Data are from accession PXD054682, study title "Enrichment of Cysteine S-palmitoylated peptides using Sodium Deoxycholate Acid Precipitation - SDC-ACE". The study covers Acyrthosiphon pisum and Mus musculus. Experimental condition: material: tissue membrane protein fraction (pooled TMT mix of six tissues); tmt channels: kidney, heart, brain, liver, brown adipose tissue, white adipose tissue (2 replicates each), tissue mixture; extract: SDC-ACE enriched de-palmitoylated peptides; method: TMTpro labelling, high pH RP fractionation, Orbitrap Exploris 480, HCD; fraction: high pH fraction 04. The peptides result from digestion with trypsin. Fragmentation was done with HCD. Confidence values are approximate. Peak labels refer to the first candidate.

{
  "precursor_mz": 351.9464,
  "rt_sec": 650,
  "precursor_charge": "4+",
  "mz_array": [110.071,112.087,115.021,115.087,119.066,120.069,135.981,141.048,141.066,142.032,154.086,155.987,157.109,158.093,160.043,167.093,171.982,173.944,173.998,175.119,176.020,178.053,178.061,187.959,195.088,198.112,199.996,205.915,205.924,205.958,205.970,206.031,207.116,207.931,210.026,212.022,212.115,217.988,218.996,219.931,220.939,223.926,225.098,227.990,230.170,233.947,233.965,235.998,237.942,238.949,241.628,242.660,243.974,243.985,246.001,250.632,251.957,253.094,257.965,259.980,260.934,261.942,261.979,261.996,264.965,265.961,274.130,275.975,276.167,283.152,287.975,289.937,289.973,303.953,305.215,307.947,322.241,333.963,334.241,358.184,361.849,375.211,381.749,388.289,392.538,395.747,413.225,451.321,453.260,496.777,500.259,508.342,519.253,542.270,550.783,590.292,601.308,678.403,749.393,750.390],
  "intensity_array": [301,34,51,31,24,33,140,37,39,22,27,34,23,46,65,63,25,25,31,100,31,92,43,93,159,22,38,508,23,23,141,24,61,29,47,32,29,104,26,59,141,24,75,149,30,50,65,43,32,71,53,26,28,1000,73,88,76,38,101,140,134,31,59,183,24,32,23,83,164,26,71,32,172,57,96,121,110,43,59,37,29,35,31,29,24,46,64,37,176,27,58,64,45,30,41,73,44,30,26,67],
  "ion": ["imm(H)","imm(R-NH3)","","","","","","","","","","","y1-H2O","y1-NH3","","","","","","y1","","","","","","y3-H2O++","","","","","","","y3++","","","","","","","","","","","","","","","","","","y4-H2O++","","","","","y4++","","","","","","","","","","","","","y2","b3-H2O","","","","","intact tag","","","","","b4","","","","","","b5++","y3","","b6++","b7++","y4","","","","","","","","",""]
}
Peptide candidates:
1) RGSGK[TMTpro]DSHTR: 0.99
Mods: a TMTpro tag on K5 | Theoretical neutral mass: 1403.7554 Da | Bond coverage: 6 of 9 | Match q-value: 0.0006 | Stretches of unproven order: R1-G4